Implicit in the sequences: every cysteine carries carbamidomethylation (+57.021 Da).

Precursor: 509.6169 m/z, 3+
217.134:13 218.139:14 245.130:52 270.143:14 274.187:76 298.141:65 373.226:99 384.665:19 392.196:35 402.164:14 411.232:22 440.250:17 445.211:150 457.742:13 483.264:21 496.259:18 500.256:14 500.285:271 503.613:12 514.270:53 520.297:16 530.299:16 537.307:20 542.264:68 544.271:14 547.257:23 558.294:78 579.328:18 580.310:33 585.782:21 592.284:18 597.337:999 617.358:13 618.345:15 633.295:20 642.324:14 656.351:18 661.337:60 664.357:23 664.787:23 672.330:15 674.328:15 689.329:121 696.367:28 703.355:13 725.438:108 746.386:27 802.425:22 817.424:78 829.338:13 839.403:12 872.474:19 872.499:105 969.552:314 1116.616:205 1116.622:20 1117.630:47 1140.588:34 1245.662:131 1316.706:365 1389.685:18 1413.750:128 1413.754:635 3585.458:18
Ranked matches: {"LPAEFPFKPPEVR": 0.99}
Molecular formula: C74H111N17O18
Calculated mass: 1525.8293 Da
Precursor mass error: -0.3 ppm
Intensity explained: 77%
Residues the ladder does not order: P10-E11, V12-R13
Fragment ions: 597.337 is y5; 1413.754 is y12; 1316.706 is y11; 969.552 is y8; 500.285 is y4; 445.211 is int PAEF; 1245.662 is y10; 689.329 is int PAEFPF; 725.438 is y6; 872.499 is y7; 373.226 is int PFK; 558.294 is b5; 274.187 is y2; 542.264 is int PAEFP; 298.141 is int PAE; 245.130 is int FP; 392.196 is int FPF; 580.310 is y5-NH3; 802.425 is b7; 483.264 is y4-NH3; 1116.622 is y9; 579.328 is y5-H2O; 530.299 is a5; 217.134 is int FP-CO; 503.613 is prec-H2O^3

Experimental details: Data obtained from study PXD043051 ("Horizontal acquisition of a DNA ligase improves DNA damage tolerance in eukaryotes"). The biological source of the sample is Adineta vaga. Sample conditions: material: whole animal soluble protein extract. The digesting enzyme was trypsin. Spectra were acquired on timsTOF Pro.